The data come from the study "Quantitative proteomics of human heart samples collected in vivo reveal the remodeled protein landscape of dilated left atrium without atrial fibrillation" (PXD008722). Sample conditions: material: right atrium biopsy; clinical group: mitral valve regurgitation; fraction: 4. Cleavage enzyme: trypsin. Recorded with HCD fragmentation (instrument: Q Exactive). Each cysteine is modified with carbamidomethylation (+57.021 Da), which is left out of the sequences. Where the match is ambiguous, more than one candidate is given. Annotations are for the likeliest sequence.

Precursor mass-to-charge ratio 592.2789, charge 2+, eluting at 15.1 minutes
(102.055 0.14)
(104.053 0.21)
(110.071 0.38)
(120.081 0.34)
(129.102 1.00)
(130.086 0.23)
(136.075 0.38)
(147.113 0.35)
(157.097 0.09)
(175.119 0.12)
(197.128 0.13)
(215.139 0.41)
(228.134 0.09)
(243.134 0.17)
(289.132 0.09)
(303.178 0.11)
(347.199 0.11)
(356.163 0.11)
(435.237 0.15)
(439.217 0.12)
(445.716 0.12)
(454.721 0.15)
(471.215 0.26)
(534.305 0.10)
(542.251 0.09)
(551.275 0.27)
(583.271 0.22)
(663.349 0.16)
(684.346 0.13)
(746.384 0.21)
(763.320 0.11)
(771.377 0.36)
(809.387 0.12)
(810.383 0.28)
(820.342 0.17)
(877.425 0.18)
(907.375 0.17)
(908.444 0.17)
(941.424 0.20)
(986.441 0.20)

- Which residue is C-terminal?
  It is lysine (K).

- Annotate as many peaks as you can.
  - y1-H2O, 129.102
- a2, 215.139
- y1, 147.113
- y6, 810.383
- y7²⁺, 471.215
- y1-NH3, 130.086
- precursor-H2O²⁺, 583.271
- y6-CH4SO, 746.384
- imm. M, 104.053
- y7, 941.424
- y7-CH4SO, 877.425
- b2, 243.134
- y5, 663.349
- y3, 435.237
- a1, 102.055
- y7-CH4SO²⁺, 439.217
- b3-H2O, 356.163
- y4, 534.305

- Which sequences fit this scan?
  1) ELMM[Oxidation]EVCKK	firm, 99%

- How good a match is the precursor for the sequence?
  The theoretical m/z is 592.2796, which gives an error of -1.2 ppm.

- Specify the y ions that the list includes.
  y1, y3, y4, y5, y6 and y7.

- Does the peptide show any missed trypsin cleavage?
  1 (after K8).

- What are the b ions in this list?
  b2.